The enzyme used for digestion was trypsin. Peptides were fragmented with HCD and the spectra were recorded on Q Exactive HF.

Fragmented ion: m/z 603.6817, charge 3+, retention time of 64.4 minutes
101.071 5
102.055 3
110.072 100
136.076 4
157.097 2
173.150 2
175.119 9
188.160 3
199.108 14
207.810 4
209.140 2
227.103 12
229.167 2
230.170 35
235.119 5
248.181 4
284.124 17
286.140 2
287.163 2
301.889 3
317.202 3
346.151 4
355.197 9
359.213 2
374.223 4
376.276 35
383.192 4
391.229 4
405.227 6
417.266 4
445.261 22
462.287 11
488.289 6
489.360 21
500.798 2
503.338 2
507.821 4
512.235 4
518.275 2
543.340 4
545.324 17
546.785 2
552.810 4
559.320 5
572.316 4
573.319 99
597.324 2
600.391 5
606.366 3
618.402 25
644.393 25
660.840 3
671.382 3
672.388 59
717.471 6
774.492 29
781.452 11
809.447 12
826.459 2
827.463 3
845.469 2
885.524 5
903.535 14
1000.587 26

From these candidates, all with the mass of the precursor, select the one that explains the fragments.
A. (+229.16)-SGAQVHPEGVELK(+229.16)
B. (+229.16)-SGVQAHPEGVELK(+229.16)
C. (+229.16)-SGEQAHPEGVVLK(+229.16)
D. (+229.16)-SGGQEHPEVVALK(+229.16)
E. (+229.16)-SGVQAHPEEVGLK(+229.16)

Selected: A, (+229.16)-SGAQVHPEGVELK(+229.16). Number of matched b and y ions: 18 for A, 16 for B, 5 for C, 5 for D and 13 for E.

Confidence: 0.99
What each peak is: 376.28 [y1], 489.36 [y2], 618.40 [y3], 717.47 [y4], 774.49 [y5], 903.54 [y6], 1000.59 [y7], 500.80 [y7^2], 317.20 [b1], 374.22 [b2], 445.26 [b3], 573.32 [b4], 672.39 [b5], 809.45 [b6], 405.23 [b6^2], 518.28 [b8^2], 546.79 [b9^2], 660.84 [b11^2], 600.39 [y3-H2O], 885.52 [y6-H2O], 417.27 [a3], 545.32 [a4], 644.39 [a5], 781.45 [a6], 157.10 [internal GV], 199.11 [internal PE-CO], 227.10 [internal PE], 235.12 [internal HP], 284.12 [internal PEG], 286.14 [internal EGV], 383.19 [internal PEGV], 512.24 [internal PEGVE], 101.07 [Imm-Q], 102.06 [Imm-E], 110.07 [Imm-H], 230.17 [intact tag]